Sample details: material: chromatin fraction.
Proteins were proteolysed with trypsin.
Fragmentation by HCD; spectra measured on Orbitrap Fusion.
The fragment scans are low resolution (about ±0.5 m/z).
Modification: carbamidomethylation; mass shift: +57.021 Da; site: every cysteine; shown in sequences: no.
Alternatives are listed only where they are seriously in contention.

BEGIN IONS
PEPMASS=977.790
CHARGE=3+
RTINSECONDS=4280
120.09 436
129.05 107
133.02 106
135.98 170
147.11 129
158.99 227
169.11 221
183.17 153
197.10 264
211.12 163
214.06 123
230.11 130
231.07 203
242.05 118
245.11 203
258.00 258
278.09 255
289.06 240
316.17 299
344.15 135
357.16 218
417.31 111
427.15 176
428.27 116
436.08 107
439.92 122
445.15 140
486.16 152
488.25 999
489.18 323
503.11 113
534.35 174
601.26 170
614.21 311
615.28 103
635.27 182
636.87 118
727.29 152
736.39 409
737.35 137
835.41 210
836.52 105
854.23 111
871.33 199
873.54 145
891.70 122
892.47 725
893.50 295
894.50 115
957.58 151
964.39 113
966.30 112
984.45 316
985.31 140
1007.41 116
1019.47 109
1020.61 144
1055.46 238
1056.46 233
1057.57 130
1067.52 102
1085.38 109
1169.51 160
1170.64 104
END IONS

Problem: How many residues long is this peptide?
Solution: The peptide has 25 residues.

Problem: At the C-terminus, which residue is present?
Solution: K = lysine.

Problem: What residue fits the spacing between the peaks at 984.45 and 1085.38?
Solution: Taking the difference yields 100.93, in agreement with threonine (T), residue mass 101.05.

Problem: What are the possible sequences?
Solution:
* QEPGSDEQITEFCQLNYGVTFPIMK [high]

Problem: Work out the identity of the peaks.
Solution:
488.25,y4
892.47,y8
120.09,F immonium
736.39,y6
489.18,y4 isotope
984.45,b9
614.21,b6
893.50,y8 isotope
258.00,b2
278.09,y2
1055.46,y9
835.41,y7
871.33,b8
635.27,y5
135.98,Y immonium
1169.51,y10
1020.61,b17++
985.31,b9 isotope
737.35,y6 isotope
230.11,a2
147.11,y1
1085.38,b10
129.05,y1-H2O
836.52,y7 isotope
1170.64,y10 isotope
615.28,b6 isotope

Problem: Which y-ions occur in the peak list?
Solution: y1, y2, y4, y5, y6, y7, y8, y9 and y10.

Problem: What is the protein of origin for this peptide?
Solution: Glutathione peroxidase-like peroxiredoxin 2 (GPX2, P38143), residues 71 to 95.

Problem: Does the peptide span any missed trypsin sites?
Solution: It has none.